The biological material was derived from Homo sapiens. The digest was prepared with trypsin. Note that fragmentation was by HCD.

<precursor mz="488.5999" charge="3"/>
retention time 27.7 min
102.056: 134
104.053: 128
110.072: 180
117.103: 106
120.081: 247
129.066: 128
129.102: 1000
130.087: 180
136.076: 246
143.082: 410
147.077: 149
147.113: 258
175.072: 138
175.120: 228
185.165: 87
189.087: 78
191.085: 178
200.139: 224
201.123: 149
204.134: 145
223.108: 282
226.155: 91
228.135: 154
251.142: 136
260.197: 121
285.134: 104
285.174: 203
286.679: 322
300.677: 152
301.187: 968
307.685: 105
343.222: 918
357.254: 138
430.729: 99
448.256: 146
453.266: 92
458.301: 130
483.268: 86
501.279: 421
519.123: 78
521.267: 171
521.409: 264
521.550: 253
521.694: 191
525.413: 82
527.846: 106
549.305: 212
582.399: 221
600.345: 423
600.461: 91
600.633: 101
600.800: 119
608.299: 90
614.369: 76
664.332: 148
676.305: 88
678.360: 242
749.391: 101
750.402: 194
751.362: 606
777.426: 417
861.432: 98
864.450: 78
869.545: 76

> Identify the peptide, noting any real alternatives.
RKTDVISDTFPGK (high)

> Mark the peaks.
120.081	imm F
129.102	y1-H2O
130.087	y1-NH3
147.113	y1
204.134	y2
251.142	b4++
300.677	b5++
301.187	y3
448.256	y4
483.268	b4-H2O
501.279	b4
549.305	y5
600.345	b5
664.332	y6
751.362	y7
864.450	y8